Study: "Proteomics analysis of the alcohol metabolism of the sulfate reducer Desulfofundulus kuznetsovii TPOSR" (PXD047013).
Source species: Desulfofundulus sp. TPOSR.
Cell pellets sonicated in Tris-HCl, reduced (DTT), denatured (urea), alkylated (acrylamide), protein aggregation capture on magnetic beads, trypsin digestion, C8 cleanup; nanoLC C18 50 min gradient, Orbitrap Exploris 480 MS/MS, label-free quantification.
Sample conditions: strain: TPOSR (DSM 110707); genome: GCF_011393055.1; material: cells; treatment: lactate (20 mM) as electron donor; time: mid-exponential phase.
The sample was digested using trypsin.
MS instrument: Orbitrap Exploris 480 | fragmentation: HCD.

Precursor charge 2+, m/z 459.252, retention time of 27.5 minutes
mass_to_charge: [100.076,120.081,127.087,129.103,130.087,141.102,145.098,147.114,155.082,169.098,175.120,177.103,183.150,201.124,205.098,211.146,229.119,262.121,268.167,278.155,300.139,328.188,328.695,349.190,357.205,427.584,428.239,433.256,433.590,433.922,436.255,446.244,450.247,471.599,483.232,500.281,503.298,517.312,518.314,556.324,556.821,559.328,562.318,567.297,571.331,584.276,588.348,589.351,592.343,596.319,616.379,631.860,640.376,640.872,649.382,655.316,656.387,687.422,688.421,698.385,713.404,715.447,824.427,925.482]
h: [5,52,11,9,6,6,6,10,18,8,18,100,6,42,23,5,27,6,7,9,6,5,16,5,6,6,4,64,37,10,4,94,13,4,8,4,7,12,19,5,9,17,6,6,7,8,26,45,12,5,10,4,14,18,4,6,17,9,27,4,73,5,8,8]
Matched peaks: 147.114 is y1+ +K | 278.155 is y2+ +M | 349.190 is y3+ +A | 446.244 is y4+ +P | 559.328 is y5+ +L | 656.387 is y6+ +P | 328.695 is y6++ | 713.404 is y7+ +G | 357.205 is y7++ | 205.098 is b2+ +GF | 262.121 is b3+ +G | 129.103 is y1-H2O+ | 130.087 is y1-NH3+ | 177.103 is a2+ | 450.247 is precursor-H2O++ | 127.087 is int GP-CO | 141.102 is int PA-CO | 155.082 is int GP | 169.098 is int PA | 183.150 is int PL-CO | 211.146 is int PL | 268.167 is int GPL | 300.139 is int PAM | 120.081 is Imm-F
Likeliest peptide: GFGPLPAMK (almost certain)
Molecular formula: C43H68N10O10S
Explained intensity: 50%
Bonds covered: 7 of 8
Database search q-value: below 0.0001
Observed mass: 916.489 Da
Probable co-eluting peptide: DLVAAALSR, 2+, precursor 458.27. Ions: 175.120 is y1+ | 229.119 is b2+ | 328.188 is b3+ | 517.312 is y5+ | 588.348 is y6+ | 687.422 is y7+